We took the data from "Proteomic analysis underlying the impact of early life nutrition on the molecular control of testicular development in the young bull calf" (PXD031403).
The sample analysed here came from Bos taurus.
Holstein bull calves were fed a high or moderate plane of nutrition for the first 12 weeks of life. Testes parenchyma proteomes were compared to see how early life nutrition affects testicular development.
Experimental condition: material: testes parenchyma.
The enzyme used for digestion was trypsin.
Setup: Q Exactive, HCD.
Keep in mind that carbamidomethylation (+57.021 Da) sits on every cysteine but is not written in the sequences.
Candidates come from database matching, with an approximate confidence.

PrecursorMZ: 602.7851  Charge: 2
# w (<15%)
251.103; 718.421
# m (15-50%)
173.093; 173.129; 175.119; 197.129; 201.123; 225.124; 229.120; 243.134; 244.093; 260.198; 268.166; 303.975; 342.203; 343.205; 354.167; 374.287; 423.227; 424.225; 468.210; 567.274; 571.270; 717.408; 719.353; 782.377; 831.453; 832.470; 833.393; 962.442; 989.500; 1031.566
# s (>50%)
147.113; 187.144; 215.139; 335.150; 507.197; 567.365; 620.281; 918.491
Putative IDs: {"ELENVIGDCR": "firm, 99%"}
PTMs: only the fixed ones
Chemical formula: C48H81N15O19S
Monoisotopic mass: 1203.5554 Da
Error: +0.2 ppm
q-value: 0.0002
Protein: Arsenite methyltransferase (AS3MT, A0A3Q1N140)
Residues: 242-251
Organism: Bos taurus
Neutral mass: 1203.556 Da
Interpreted peaks: 620.281 y5, 507.197 y4, 215.139 a2, 335.150 y2, 225.124 b2-H2O, 833.393 y7, 175.119 y1, 962.442 y8, 719.353 y6, 243.134 b2, 567.274 b5-H2O, 354.167 b3-H2O, 468.210 b4-H2O